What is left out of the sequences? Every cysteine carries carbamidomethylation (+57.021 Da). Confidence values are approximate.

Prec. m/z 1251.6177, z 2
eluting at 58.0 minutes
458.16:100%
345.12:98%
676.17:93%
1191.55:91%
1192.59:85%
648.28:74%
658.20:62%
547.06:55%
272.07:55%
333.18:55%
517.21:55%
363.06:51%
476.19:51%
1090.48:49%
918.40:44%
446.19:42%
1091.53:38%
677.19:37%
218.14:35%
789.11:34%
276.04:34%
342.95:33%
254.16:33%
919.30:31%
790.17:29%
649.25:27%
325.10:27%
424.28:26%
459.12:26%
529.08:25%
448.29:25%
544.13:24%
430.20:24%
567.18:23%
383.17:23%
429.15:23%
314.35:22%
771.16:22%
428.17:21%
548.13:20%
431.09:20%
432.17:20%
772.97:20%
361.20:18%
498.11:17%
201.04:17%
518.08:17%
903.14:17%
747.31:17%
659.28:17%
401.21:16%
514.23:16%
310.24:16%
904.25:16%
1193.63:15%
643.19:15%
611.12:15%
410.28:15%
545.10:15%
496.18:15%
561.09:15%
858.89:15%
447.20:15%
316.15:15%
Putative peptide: DCSIAEINPLVVTGDGNVMALDAK
Probability: 99%
Not ruled out: nothing close
PTMs: only the fixed ones; Bond coverage: 14 of 23; Source protein: Succinate--CoA ligase [ADP-forming] subunit beta (sucC, P80886); Location: 192-215; Taxon: Bacillus subtilis; Precursor neutral mass: 2501.221 Da
Fragment matches:
* 201.04 = y2-NH3
* 218.14 = y2
* 276.04 = b2
* 316.15 = y3-NH3
* 333.18 = y3
* 345.12 = b3-H2O
* 363.06 = b3
* 428.17 = y4-H2O
* 429.15 = y4-NH3
* 446.19 = y4
* 447.20 = y4 13C
* 458.16 = b4-H2O
* 459.12 = b4-H2O 13C
* 476.19 = b4
* 517.21 = y5
* 518.08 = y5 13C
* 529.08 = b5-H2O
* 547.06 = b5
* 548.13 = b5 13C
* 648.28 = y6
* 649.25 = y6 13C
* 658.20 = b6-H2O
* 659.28 = b6-H2O 13C
* 676.17 = b6
* 677.19 = b6 13C
* 747.31 = y7
* 918.40 = y9
* 919.30 = y9 13C
* 1090.48 = y11
* 1091.53 = y11 13C
* 1191.55 = y12
* 1192.59 = y12 13C

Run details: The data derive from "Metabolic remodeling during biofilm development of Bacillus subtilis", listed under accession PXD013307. This sample is of Bacillus subtilis subsp. subtilis NCIB 3610 = ATCC 6051 = DSM 10 origin. Sample conditions: strain: NCIB 3610; material: pellicle biofilm cells; time: 28 h. Proteolysis: trypsin. Acquired with HCD fragmentation. Fragment masses are of low resolution, good to about 0.5 m/z.